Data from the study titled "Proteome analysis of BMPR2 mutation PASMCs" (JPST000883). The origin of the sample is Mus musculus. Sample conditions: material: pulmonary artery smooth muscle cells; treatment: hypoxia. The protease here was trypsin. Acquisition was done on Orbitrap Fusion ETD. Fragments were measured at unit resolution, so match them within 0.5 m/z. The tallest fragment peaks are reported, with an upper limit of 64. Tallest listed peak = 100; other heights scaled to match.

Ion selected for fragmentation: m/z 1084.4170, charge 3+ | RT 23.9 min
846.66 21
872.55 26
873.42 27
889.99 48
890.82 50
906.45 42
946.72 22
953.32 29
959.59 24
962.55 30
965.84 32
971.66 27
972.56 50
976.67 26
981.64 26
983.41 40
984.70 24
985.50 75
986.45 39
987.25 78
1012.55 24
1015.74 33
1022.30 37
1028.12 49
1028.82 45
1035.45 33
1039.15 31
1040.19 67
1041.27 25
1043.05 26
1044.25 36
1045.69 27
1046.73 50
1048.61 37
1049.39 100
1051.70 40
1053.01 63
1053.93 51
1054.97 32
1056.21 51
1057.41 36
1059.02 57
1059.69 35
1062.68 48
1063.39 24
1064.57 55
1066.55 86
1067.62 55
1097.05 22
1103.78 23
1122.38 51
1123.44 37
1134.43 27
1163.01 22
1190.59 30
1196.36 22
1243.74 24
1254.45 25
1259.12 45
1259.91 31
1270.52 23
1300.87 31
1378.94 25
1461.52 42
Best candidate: AVC[+57.0215]C[+57.0215]EDHIHC[+57.0215]C[+57.0215]PAGFQC[+57.0215]HTEKGTC[+57.0215]EMG (80%)
Fragment matches:
846.66 21 ?
872.55 26 ?
873.42 27 ?
889.99 48 ?
890.82 50 ?
906.45 42 ?
946.72 22 ?
953.32 29 ?
959.59 24 ?
962.55 30 ?
965.84 32 ?
971.66 27 ?
972.56 50 ?
976.67 26 ?
981.64 26 ?
983.41 40 ?
984.70 24 ?
985.50 75 y17++ or b8
986.45 39 ?
987.25 78 ?
1012.55 24 y9
1015.74 33 ?
1022.30 37 ?
1028.12 49 ?
1028.82 45 ?
1035.45 33 ?
1039.15 31 ?
1040.19 67 ?
1041.27 25 ?
1043.05 26 b17-H2O++
1044.25 36 ?
1045.69 27 ?
1046.73 50 ?
1048.61 37 ?
1049.39 100 ?
1051.70 40 ?
1053.01 63 ?
1053.93 51 ?
1054.97 32 ?
1056.21 51 ?
1057.41 36 ?
1059.02 57 ?
1059.69 35 ?
1062.68 48 ?
1063.39 24 ?
1064.57 55 ?
1066.55 86 ?
1067.62 55 ?
1097.05 22 ?
1103.78 23 ?
1122.38 51 b9
1123.44 37 b9 isotope
1134.43 27 y19++
1163.01 22 ?
1190.59 30 y20++
1196.36 22 ?
1243.74 24 ?
1254.45 25 a10
1259.12 45 y21++
1259.91 31 ?
1270.52 23 ?
1300.87 31 ?
1378.94 25 b23++
1461.52 42 y24++